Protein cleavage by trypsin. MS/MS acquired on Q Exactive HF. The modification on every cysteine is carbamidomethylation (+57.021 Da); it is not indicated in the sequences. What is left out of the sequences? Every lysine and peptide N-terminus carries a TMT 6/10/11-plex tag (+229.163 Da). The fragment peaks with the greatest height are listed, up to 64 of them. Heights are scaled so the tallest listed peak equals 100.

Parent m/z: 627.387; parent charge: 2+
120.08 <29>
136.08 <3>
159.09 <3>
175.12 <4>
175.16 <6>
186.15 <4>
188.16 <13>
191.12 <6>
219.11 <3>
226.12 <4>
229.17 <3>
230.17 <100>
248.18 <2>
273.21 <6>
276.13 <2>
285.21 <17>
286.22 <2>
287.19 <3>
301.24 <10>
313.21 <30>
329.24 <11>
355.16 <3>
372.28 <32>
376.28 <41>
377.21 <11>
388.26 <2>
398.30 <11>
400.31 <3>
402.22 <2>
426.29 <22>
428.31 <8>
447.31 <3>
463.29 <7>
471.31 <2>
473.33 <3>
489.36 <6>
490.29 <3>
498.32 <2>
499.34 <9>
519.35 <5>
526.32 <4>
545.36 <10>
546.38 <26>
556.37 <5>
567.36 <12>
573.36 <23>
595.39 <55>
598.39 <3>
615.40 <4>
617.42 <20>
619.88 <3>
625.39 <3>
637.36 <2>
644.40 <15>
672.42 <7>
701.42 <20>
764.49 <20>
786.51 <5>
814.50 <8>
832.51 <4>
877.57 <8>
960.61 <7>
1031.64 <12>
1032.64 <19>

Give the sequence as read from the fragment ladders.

With m/z 627.387 and charge 2+, the precursor has a neutral mass of 1252.759 Da.

Here is the y series, read from the C-terminus and starting from water plus a proton (19.018):
y1 376.28: +357.26 = K(+229.16)
y2 489.36: +113.08 = L/I
y3 546.38: +57.02 = G
y4 617.42: +71.04 = A
y5 764.49: +147.07 = F
y6 877.57: +113.08 = L/I
Beyond the last y ion, up to the whole peptide (MH+): 376.20 = M(+15.99) with the terminal +229.16

b ladder, starting at 1.007 for a proton, read from the N-terminus:
b1 377.21: +376.20 = M(+15.99) with the terminal +229.16
b2 490.29: +113.08 = L/I
b3 637.36: +147.07 = F

Spectrum assigned to M(ox)IFAGIK (calc. 1252.762 Da). Caveat: nothing in these steps tells L from I.

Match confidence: 99%
Labelled peaks: 120.08 Imm-F, 230.17 intact tag, 276.13 int. FAG, 376.28 y(1), 377.21 b(1), 426.29 b(2)-CH4SO, 489.36 y(2), 490.29 b(2), 546.38 y(3), 573.36 b(3)-CH4SO, 595.39 precursor-CH4SO++, 617.42 y(4), 637.36 b(3), 644.40 b(4)-CH4SO, 701.42 b(5)-CH4SO, 764.49 y(5), 814.50 b(6)-CH4SO, 877.57 y(6)